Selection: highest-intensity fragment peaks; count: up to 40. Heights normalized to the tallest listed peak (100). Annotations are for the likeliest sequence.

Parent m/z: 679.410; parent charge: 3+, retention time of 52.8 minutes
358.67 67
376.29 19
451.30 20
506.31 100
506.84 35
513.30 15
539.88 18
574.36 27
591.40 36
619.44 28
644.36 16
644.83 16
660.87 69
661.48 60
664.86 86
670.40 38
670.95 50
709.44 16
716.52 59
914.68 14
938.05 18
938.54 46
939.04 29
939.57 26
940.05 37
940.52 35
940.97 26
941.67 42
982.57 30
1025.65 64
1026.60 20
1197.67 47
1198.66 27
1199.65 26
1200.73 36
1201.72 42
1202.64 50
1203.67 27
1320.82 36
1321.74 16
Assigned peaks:
y1 +K(tmtpro)	451.30
y3 +PA	619.44
y4 +P	716.52
y6 +PT	914.68
y7^2 +P	506.31
b1 +(tmtpro)-A	376.29
b7	1025.65
b7^2	513.30
b10 +PPT	1320.82
b10^2	660.87
b11^2 +P	709.44
y10-H2O^2	644.83
b7 isotope	1026.60
b10 isotope	1321.74
Proposed sequence: (tmtpro)-ARPTPPTPPTPPAK(tmtpro) - 0.90
Modifications: a TMTpro tag on the N-terminus and a TMTpro tag on K14 | Chemical formula: C81[13C]14H156N20[15N]4O24 | Calculated mass: 2035.2075 Da | Backbone bonds with an ion: 6 of 13 | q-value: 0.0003 | Species: Streptomyces formicae | Precursor neutral mass: 2035.208 Da | Order not fixed by the main ion series: R2-T7, P9-T10, P12-A13

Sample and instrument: The sample was prepared from Streptomyces formicae. The sample: material: whole-cell biomass; medium: SFM agar; time: 5 days growth. Protein cleavage by trypsin. Instrument used: Orbitrap Eclipse. Fragmentation used: CID. The fragment scans are low resolution (about ±0.5 m/z).